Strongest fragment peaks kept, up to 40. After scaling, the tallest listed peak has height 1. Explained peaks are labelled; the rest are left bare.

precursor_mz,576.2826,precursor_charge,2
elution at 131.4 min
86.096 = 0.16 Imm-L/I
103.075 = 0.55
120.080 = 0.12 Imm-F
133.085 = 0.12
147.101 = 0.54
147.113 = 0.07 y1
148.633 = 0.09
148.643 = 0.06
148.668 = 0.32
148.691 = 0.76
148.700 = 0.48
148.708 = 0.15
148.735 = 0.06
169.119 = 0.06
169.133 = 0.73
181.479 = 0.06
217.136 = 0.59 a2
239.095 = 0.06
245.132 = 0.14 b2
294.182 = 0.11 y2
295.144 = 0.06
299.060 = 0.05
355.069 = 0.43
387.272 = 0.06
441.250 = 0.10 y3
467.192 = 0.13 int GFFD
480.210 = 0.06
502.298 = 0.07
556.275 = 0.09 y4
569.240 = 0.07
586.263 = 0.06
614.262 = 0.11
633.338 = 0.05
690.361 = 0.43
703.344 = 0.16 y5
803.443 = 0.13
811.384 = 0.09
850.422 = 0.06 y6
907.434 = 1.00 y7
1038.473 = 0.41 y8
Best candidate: LMGFFDFFK
Confidence: near certain
Could also be: -
Modified residues: none | Molecular formula: C59H78N10O12S | Cleavages seen: 8 of 8 | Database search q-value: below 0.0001 | From protein: Protein O-glucosyltransferase 3 (POGLUT3, Q7Z4H8) | Location: 358-366 | Species: Homo sapiens | Precursor neutral mass: 1150.551 Da | Order taken from the database: none
Likely interfering peptide: EPAAEIEALLGMDLVR (3+, m/z 576.31): 387.27 y3 | 502.30 y4 | 633.34 y5 | 690.36 y6 | 803.44 y7 | 811.38 b8

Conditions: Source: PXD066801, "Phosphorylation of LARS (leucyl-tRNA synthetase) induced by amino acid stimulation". Taxonomy: Homo sapiens. The sample: strain: HEK293T; material: cells; genotype: overexpression of FLAG-tagged LARS; extract: anti-FLAG affinity purification, in-gel digest of LARS band. Proteins were digested with trypsin. The data come from Orbitrap Eclipse.